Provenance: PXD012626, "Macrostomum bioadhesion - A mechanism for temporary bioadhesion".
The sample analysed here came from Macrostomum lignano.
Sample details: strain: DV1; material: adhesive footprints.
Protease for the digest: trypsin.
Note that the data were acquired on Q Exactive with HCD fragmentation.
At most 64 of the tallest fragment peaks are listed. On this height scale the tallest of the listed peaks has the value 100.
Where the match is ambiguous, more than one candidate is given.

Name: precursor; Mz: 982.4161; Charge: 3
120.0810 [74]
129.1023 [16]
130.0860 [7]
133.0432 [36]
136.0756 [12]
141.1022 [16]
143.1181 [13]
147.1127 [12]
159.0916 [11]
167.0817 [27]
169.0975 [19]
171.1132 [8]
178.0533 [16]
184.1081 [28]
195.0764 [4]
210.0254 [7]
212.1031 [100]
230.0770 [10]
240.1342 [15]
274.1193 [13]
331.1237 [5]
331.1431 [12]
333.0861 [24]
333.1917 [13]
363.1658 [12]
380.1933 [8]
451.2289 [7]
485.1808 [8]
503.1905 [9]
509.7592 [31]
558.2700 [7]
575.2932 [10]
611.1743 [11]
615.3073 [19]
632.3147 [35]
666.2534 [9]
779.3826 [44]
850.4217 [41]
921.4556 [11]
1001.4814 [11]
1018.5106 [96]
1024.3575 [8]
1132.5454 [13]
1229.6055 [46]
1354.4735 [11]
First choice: GLC[Carbamidomethyl]GDYDGDATNDFGSAPNPAAFGNQWK
Confidence: 99%
Mods: carbamidomethylation on C3
Mass error: -3.2 ppm
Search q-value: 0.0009
Measured neutral mass: 2944.226 Da
Ions assigned:
F immonium	120.0810
y1-H2O	129.1023
y1-NH3	130.0860
C(cam) immonium	133.0432
Y immonium	136.0756
internal-AP-CO	141.1022
a2	143.1181
y1	147.1127
W immonium	159.0916
internal-AP	169.0975
b2	171.1132
internal-PN-CO	184.1081
internal-PN	212.1031
internal-ND	230.0770
internal-PAA	240.1342
internal-LC[Carbamidomethyl]	274.1193
internal-TND	331.1237
b3	331.1431
internal-C[Carbamidomethyl]GD	333.0861
y2	333.1917
internal-FGSA	363.1658
internal-APNP	380.1933
internal-PNPAA	451.2289
b5-H2O	485.1808
b5	503.1905
y9(2+)	509.7592
y4-NH3	558.2700
y4	575.2932
y11(2+)	615.3073
y5	632.3147
b6	666.2534
y6	779.3826
y7	850.4217
y8	921.4556
y9-NH3	1001.4814
y9	1018.5106
b10	1024.3575
y10	1132.5454
y11	1229.6055
b13	1354.4735